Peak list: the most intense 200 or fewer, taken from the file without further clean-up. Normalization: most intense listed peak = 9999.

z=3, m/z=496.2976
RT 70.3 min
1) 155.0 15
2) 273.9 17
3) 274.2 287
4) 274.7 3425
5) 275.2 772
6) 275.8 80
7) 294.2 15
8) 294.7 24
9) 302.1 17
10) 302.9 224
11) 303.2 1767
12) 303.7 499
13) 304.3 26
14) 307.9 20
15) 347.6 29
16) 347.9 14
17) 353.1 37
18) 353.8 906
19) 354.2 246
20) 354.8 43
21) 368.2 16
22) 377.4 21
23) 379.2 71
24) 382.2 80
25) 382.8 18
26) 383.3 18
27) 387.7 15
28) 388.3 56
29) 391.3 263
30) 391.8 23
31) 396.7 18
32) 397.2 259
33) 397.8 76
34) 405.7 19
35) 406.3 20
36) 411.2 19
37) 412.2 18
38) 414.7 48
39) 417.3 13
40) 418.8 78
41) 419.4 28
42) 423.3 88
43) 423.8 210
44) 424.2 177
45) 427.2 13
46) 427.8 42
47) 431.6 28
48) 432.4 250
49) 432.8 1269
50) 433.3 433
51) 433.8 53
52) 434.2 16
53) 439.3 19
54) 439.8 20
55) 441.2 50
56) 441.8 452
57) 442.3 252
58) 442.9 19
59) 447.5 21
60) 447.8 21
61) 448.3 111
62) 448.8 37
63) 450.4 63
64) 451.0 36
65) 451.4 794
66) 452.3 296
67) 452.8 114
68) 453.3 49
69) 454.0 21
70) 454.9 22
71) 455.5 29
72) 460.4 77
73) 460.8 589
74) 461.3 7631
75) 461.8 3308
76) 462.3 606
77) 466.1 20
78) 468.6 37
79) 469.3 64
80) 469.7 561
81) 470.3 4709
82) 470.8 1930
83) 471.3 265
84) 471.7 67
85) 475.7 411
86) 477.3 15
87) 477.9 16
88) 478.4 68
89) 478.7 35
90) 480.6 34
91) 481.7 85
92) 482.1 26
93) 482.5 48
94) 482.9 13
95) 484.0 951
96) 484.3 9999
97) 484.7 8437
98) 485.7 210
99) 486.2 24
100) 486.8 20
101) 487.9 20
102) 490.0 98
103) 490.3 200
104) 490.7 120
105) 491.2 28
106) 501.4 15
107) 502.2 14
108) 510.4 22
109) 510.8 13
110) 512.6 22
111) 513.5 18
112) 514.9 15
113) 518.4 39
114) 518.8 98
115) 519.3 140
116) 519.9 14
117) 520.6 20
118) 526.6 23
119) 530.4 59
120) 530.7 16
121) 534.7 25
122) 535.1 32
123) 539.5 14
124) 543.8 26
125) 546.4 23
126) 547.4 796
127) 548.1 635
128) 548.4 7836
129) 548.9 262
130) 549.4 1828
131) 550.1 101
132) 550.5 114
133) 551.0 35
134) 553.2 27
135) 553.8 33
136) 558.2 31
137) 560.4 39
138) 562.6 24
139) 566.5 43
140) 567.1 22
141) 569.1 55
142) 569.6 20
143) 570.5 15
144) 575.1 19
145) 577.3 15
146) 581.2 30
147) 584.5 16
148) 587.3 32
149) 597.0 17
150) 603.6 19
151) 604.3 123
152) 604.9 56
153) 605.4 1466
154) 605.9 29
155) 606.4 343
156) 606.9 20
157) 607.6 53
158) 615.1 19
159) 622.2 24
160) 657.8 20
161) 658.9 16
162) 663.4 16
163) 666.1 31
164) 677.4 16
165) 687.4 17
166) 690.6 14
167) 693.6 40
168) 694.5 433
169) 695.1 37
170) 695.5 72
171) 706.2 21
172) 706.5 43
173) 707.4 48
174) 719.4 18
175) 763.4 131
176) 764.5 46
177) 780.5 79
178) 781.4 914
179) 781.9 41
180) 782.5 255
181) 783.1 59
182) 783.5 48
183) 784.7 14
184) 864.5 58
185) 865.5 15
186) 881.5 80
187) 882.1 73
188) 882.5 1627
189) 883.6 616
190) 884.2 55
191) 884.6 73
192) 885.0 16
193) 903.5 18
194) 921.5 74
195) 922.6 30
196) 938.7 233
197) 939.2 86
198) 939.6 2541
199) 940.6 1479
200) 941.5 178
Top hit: [TMTpro]-LEFSTGPK[TMTpro]
Probability: 99%
Next best: -
Theoretical neutral mass: 1485.8688 Da
Intensity explained: 43%
Bond coverage: 6 of 7
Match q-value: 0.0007
Order taken from the database: L1-E2
Peaks accounted for: 451.4 -> y1, 548.4 -> y2, 605.4 -> y3, 303.2 -> y3^2, 353.8 -> y4^2, 397.2 -> y5^2, 547.4 -> b2, 694.5 -> b3, 781.4 -> b4, 391.3 -> b4^2, 882.5 -> b5, 441.8 -> b5^2, 939.6 -> b6, 470.3 -> b6^2, 432.8 -> b5-H2O^2, 461.3 -> b6-H2O^2, 452.3 -> y1 iso1, 883.6 -> b5 iso1

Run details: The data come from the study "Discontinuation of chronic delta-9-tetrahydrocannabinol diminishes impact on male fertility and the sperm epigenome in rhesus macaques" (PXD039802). Sample source (organism): Macaca mulatta. Recorded for this sample: run type: fraction series; material: seminal fluid; mixed conditions: pre-THC, moderate THC, heavy THC and post-discontinuation samples plus pooled reference. Proteins were subjected to digestion with trypsin. Run on Orbitrap Fusion. Fragments were measured at unit resolution, so match them within 0.5 m/z.